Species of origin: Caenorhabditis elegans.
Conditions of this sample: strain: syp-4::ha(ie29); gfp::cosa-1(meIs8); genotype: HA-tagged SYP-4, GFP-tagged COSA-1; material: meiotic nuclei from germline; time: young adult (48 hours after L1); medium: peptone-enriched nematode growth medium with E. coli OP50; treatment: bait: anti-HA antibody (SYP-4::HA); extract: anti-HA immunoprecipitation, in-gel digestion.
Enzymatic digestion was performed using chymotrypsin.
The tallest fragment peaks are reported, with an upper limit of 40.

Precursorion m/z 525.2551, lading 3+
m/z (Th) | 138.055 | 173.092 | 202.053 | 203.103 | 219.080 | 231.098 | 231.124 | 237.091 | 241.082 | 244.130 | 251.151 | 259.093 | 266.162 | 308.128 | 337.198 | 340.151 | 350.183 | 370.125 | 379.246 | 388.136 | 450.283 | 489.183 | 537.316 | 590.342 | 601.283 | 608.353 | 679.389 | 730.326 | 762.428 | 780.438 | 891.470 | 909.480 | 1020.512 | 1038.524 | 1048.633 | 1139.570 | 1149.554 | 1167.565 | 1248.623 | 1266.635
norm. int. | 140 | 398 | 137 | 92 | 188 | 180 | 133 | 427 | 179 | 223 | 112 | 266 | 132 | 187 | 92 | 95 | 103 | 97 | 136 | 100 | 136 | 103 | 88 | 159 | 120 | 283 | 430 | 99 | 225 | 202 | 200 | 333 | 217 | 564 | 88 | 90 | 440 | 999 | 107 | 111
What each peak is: {"173.092": "y2-CH4SO", "203.103": "int. TE-CO", "219.080": "y2-H2O", "231.098": "int. TE", "237.091": "y2", "241.082": "int. EE-H2O", "244.130": "y3-CH4SO", "251.151": "int. HL", "259.093": "int. EE", "266.162": "b2", "308.128": "y3", "370.125": "int. EEE-H2O", "379.246": "b3", "388.136": "int. EEE", "450.283": "b4", "489.183": "int. TEEE", "537.316": "b5", "590.342": "b6-H2O", "601.283": "y6-CH4SO", "608.353": "b6", "679.389": "b7", "730.326": "y7-CH4SO", "762.428": "b8-H2O", "780.438": "b8", "891.470": "b9-H2O", "909.480": "b9", "1020.512": "b10-H2O", "1038.524": "b10", "1139.570": "a11", "1149.554": "b11-H2O", "1167.565": "b11", "1248.623": "b12-H2O", "1266.635": "b12"}
Matches: {"KHLASAATEEEVAM(+15.99)A": "98%"}
Modifications: oxidation on M14 | Molecular formula: C65H108N18O25S | Calculated mass: 1572.7454 Da | Bond coverage: 12 of 14 | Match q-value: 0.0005 | Protein match: Cytochrome b-c1 complex subunit 1, mitochondrial (ucr-1, P98080) | Protein positions: 368-382 | Termini: one end was not made by the enzyme